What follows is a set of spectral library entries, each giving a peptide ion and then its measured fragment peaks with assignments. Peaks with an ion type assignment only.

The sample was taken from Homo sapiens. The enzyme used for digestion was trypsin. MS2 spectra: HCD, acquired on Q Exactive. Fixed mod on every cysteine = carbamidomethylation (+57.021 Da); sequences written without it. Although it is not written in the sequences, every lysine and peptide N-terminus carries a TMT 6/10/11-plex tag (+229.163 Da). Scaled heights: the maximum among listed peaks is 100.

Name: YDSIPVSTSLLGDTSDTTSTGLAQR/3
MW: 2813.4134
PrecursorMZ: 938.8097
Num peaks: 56
158.092 2 y1-NH3+
169.134 10 internal PV-CO
171.077 7 internal ST-H2O
171.113 2 internal LG
175.119 12 y1+
189.087 2 internal ST
197.129 8 internal PV
200.103 2 internal AQ
201.124 2 internal SI
217.082 3 internal DT
230.170 15 cleaved tag
266.150 7 internal PVS-H2O
274.103 3 internal GDT
284.161 13 internal PVS
286.103 3 internal DTS-H2O
286.153 3 y2-NH3+
303.178 5 y2+
304.113 2 internal DTS
357.188 2 y3-NH3+
374.215 10 y3+
393.235 3 b1+
487.299 4 y4+
508.261 14 b2+
544.321 10 y5+
567.304 3 a3+
577.281 4 b3-H2O+
595.293 32 b3+
645.369 8 y6+
680.382 16 a4+
690.366 8 b4-H2O+
708.377 100 b4+
732.400 12 y7+
805.431 4 b5+
833.449 7 y8+
876.504 2 a6+
904.498 24 b6+
916.487 2 y9-H2O+
934.497 16 y9+
973.515 4 b7-H2O+
991.530 5 b7+
1049.522 9 y10+
1074.563 3 b8-H2O+
1092.578 2 b8+
1118.547 2 y11-H2O+
1136.553 10 y11+
1161.600 11 b9-H2O+
1179.603 5 b9+
1237.602 11 y12+
1274.690 2 b10-H2O+
1292.691 2 b10+
1352.628 5 y13+
1391.640 4 y14-H2O+
1392.639 5 y14-H2O+ 13C
1409.652 20 y14+
1504.727 2 y15-H2O+
1522.735 6 y15+
Confidence: very strong, 99%

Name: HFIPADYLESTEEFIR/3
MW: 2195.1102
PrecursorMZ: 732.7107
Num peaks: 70
120.081 9 Imm-F
136.076 40 Imm-Y
141.102 7 internal PA-CO
158.092 3 y1-NH3+
169.097 8 internal PA
171.077 3 internal ST-H2O
175.119 20 y1+
189.087 2 internal ST
203.103 1 internal TE-CO
213.087 2 internal TE-H2O
215.139 3 internal LE-CO
230.170 17 cleaved tag
231.098 4 internal TE
233.165 4 internal FI-CO
241.082 2 internal EE-H2O
243.134 3 internal LE
249.124 1 internal EF-CO
249.160 5 internal YL-CO
251.103 5 internal DY-CO
257.652 3 b2++
259.093 4 internal EE
261.160 2 internal FI
271.177 5 y2-NH3+
277.118 3 internal EF
277.155 2 internal YL
279.098 3 internal DY
284.124 67 internal PAD
288.203 5 y2+
300.120 3 internal EST-H2O
314.194 4 b3++
318.130 1 internal EST
339.234 9 a1+
342.130 1 internal TEE-H2O
360.139 3 internal TEE
362.721 2 b4++
367.229 40 b1+
388.151 1 internal EEF-H2O
397.209 2 internal IPAD
398.239 2 b5++
406.161 2 internal EEF
418.245 4 y3-NH3+
435.272 12 y3+
455.753 21 b6++
486.303 12 a2+
507.211 1 internal TEEF
514.298 74 b2+
537.285 2 b7++
546.305 2 y4-H2O+
560.272 2 internal PADYL
564.315 14 y4+
599.388 13 a3+
627.382 100 b3+
675.346 2 y5-H2O+
693.357 11 y5+
794.405 14 y6+
795.473 3 b5+
863.426 3 y7-H2O+
864.416 1 y7-NH3+
881.437 37 y7+
910.499 45 b6+
992.469 10 y8-H2O+
1010.479 41 y8+
1045.568 3 a7+
1073.563 10 b7+
1105.551 1 y9-H2O+
1123.564 14 y9+
1286.628 5 y10+
1401.653 4 y11+
1472.690 2 y12+
1569.738 2 y13+
Confidence: very strong, 99%

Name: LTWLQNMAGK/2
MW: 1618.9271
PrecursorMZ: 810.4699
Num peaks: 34
159.091 3 Imm-W
230.170 100 cleaved tag
242.150 1 internal LQ
243.108 2 internal QN
260.139 3 internal TW-CO
288.134 4 internal TW
315.259 23 a1+
343.254 39 b1+
376.276 37 y1+
401.218 2 internal TWL
416.307 5 a2+
426.290 4 b2-H2O+
433.297 22 y2+
444.302 30 b2+
504.334 20 y3+
602.386 11 a3+
612.370 5 b3-H2O+
630.381 23 b3+
635.374 11 y4+
732.389 3 y5-NH3+
743.466 16 b4+
749.418 17 y5+
801.465 2 precursor-H2O++
801.957 7 precursor-NH3++
860.449 8 y6-NH3+
871.525 12 b5+
877.475 15 y6+
957.575 3 a6+
985.566 14 b6+
990.561 12 y7+
1116.606 6 b7+
1176.637 9 y8+
1187.642 5 b8+
1277.687 9 y9+
Confidence: very strong, 99%

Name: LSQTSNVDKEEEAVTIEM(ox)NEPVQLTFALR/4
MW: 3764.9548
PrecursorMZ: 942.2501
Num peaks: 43
169.133 8 internal PV-CO
175.119 10 y1+
187.144 3 internal TI-CO
197.129 4 internal PV
215.139 3 internal TI
230.114 3 internal QT
230.170 16 cleaved tag
271.176 2 y2-NH3+
315.259 5 a1+
325.187 11 internal PVQ
343.198 3 internal QLT
343.254 10 b1+
359.240 5 y3+
430.286 5 b2+
506.310 6 y4+
522.813 2 y9++
558.344 7 b3+
607.356 14 y5+
659.393 8 b4+
716.414 7 b9++
720.441 15 y6+
746.428 4 b5+
780.935 10 b10++
831.469 7 y7-NH3+
845.457 11 b11++
848.499 20 y7+
909.978 27 b12++
936.982 3 b13-NH3++
945.496 40 b13++
947.569 9 y8+
959.544 3 b7+
995.031 30 b14++
1026.612 2 y9-H2O+
1027.606 3 y9-H2O+ 13C
1044.620 100 y9+
1074.564 16 b8+
1093.089 9 b16-H2O++
1102.098 5 b16++
1155.648 6 y10-H2O+
1166.624 9 b17++
1173.666 4 y10+
1270.675 3 y11-NH3+
1499.784 6 y13-CH4SO+
Confidence: very strong, 99%